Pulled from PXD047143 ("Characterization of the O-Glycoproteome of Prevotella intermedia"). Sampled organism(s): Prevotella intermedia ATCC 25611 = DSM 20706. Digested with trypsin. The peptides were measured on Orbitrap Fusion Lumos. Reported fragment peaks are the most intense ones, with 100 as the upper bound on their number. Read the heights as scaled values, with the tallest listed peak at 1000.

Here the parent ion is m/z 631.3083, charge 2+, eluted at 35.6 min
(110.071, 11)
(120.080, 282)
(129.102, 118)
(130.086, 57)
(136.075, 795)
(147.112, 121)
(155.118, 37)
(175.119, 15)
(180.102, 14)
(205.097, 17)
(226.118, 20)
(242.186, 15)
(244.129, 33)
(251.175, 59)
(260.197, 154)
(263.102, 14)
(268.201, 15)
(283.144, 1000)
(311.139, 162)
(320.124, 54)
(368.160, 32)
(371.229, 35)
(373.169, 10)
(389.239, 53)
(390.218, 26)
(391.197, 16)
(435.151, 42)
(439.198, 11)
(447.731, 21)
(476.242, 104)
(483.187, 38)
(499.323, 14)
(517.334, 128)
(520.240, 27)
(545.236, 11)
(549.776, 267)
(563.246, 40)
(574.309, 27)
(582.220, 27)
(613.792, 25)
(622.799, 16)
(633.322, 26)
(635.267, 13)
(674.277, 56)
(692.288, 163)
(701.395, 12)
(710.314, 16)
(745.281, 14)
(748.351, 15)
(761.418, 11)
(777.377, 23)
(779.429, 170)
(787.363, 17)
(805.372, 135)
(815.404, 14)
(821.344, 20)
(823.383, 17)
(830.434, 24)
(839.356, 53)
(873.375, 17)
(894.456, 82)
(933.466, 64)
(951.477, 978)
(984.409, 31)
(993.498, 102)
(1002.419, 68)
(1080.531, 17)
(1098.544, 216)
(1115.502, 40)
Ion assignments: 120.080 imm F, 129.102 y1-H2O, 130.086 y1-NH3, 136.075 imm Y, 147.112 y1, 205.097 FG internal, 242.186 y2-H2O, 244.129 DK internal, 260.197 y2, 263.102 DF internal, 283.144 a2, 311.139 b2, 320.124 FGD internal, 368.160 b3, 371.229 y3-H2O, 373.169 DKE internal, 389.239 y3, 390.218 y6++, 391.197 FDK internal, 435.151 GDFD internal, 447.731 y7++, 476.242 y8++, 483.187 b4, 499.323 y4-H2O, 517.334 y4, 520.240 FDKE internal, 549.776 y9++, 622.799 prec-NH3++, 745.281 b6, 761.418 y6-H2O, 779.429 y6, 873.375 b7, 894.456 y7, 933.466 y8-H2O, 951.477 y8, 984.409 b8-H2O, 1002.419 b8, 1080.531 y9-H2O, 1098.544 y9, 1115.502 b9
Proposed peptide: YFGDFDKELK - firm
Mods: none; Elemental formula: C60H84N12O18; Monoisotopic mass: 1260.6027 Da; Residues whose order the peaks leave open: F5-D6